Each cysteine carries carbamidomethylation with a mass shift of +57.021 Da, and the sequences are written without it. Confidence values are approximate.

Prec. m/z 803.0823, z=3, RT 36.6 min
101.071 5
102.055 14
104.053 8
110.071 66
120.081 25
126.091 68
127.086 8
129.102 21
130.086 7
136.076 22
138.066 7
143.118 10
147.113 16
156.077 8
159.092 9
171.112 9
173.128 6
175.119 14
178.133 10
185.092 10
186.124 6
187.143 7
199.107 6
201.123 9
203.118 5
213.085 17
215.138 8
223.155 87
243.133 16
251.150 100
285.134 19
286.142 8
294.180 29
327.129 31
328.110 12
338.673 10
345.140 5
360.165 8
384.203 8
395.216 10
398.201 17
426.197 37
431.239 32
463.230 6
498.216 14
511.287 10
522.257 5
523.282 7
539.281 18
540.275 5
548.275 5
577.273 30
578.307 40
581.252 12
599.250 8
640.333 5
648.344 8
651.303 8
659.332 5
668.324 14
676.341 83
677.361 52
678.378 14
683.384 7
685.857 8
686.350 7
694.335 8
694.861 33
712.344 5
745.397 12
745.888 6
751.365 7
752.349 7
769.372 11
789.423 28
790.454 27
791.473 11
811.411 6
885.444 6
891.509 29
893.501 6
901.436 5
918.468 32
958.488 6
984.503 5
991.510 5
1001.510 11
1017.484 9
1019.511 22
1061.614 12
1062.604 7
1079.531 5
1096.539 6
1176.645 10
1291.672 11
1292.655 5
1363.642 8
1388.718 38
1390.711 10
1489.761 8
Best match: HLPDNVLETPDDK(ac)TIVFHFK, confident, 99%
PTMs: acetylation on K13 | Formula: C111H167N27O33 | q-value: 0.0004 | Organism: Streptomyces coelicolor | Residues whose order the peaks leave open: H1-L2, P3-D4, I15-V16
Ion assignments: y1 (147.113); y2 (294.180); y3 (431.239); y4 (578.307); y6 (790.454); y7 (891.509); y8 (1061.614); y9 (1176.645); y10 (1291.672); y11 (1388.718); y11(2+) (694.861); y12 (1489.761); b2 (251.150); b4 (463.230); b5 (577.273); b6 (676.341); b6(2+) (338.673); b7 (789.423); b7(2+) (395.216); b8 (918.468); b9 (1019.511); y1-H2O (129.102); y1-NH3 (130.086); y11-H2O(2+) (685.857); y11-NH3(2+) (686.350); b8-NH3 (901.436); b9-H2O (1001.510); a2 (223.155); a6 (648.344); internal TP-CO (171.112); internal PD-CO (185.092); internal TI-CO (187.143); internal TP (199.107); internal PD (213.085); internal TI (215.138); internal LE (243.133); internal FH (285.134); internal DK(ac) (286.142); internal PDN (327.129); internal VFH (384.203); internal PDNV (426.197); internal PDDK(ac) (498.216); internal PDNVL (539.281); internal PDNVLE (668.324); imm. E (102.055); imm. H (110.071); imm. F (120.081); imm. K(ac)-NH3 (126.091); imm. K(ac) (143.118)

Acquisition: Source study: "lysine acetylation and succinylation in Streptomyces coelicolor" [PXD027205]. Sample species: Streptomyces coelicolor. Conditions of this sample: strain: M145; material: mycelium cells; medium: TSB with 50 mM glucose; time: log phase, 2 days. Protein digestion was performed with trypsin. Peptides were fragmented with HCD and the spectra were recorded on Q Exactive HF-X.